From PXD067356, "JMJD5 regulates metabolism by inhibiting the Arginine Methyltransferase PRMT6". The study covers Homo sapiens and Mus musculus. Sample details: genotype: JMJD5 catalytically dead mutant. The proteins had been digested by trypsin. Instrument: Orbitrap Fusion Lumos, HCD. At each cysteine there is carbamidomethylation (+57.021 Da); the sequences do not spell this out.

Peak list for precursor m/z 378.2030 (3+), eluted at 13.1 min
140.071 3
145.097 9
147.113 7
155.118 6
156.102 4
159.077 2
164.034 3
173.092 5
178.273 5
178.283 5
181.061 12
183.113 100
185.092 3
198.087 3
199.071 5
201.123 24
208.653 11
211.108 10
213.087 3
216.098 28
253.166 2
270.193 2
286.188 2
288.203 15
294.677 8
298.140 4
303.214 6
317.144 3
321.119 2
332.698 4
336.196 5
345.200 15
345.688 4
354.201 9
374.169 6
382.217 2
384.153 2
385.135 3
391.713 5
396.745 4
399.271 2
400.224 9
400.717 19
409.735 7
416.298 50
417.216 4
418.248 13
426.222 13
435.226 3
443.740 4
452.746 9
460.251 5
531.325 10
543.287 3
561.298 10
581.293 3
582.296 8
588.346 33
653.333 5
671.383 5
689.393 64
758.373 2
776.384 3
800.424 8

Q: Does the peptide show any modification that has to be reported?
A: Modifications to report: none.

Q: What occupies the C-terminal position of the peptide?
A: K, that is, lysine.

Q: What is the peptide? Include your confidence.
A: EVSQTGDLRK
Match probability: 0.99
Other possibilities: none close

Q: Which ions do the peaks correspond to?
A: 147.113 = y(1), 159.077 = internal-TG, 198.087 = internal-SQ-H2O, 201.123 = a(2), 208.653 = y(3)²⁺, 211.108 = b(2)-H2O, 216.098 = internal-SQ, 270.193 = internal-LR, 286.188 = y(2)-NH3, 294.677 = y(5)²⁺, 298.140 = b(3)-H2O, 303.214 = y(2), 317.144 = internal-SQT, 336.196 = y(6)-H2O²⁺, 345.200 = y(6)²⁺, 374.169 = internal-SQTG, 399.271 = y(3)-NH3, 400.224 = y(7)-H2O²⁺, 400.717 = y(7)-NH3²⁺, 416.298 = y(3), 443.740 = y(8)-H2O²⁺, 452.746 = y(8)²⁺, 531.325 = y(4), 588.346 = y(5), 671.383 = y(6)-H2O, 689.393 = y(6), 800.424 = y(7)-NH3

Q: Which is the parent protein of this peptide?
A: Alpha-aminoadipic semialdehyde synthase, mitochondrial (AASS, Q9UDR5, Homo sapiens), residues 250 to 259.

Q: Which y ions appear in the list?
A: y1, y2, y3, y4, y5, y6 and y8.

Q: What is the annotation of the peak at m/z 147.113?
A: The peak at m/z 147.113 is y(1): the last residue (K), charge 1+.

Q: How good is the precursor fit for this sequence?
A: Theoretical m/z = 378.2034, thus error = -1.1 ppm.